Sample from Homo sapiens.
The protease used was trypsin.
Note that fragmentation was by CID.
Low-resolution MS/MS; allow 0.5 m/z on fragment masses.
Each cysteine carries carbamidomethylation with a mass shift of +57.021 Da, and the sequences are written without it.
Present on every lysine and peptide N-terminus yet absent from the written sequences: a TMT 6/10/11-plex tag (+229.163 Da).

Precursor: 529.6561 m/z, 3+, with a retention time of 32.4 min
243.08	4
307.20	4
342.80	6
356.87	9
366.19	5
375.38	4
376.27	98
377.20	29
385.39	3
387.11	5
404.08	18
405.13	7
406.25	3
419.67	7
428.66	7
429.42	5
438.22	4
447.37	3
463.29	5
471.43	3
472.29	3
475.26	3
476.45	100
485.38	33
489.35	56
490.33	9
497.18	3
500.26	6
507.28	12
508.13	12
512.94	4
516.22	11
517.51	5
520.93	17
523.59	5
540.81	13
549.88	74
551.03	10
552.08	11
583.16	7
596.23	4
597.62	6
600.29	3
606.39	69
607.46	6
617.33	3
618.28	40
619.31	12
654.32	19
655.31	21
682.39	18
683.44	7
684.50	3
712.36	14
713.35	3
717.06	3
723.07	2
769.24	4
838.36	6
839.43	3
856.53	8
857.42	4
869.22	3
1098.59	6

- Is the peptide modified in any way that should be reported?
  No, none.

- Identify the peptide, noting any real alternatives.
  GTQPVGSLELK
Posterior probability: 99%

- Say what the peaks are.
  356.87 b5²⁺ | 366.19 y4²⁺ | 376.27 y1 | 377.20 y1 iso1 | 385.39 b6²⁺ | 438.22 y6²⁺ | 476.45 b8-H2O²⁺ | 485.38 b8²⁺ | 489.35 y2 | 490.33 y2 iso1 | 516.22 b3 | 540.81 b9-H2O²⁺ | 549.88 b9²⁺ | 606.39 b10²⁺ | 618.28 y3 | 619.31 y3 iso1 | 712.36 b5 | 856.53 b7 | 857.42 b7 iso1 | 1098.59 b9

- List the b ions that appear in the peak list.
  b3, b5, b6, b7, b8, b9 and b10.

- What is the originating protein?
  Transcription termination factor 2 (TTF2, Q9UNY4), residues 499 to 509.

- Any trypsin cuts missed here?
  No missed cleavages.

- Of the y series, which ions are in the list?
  y1, y2, y3, y4 and y6.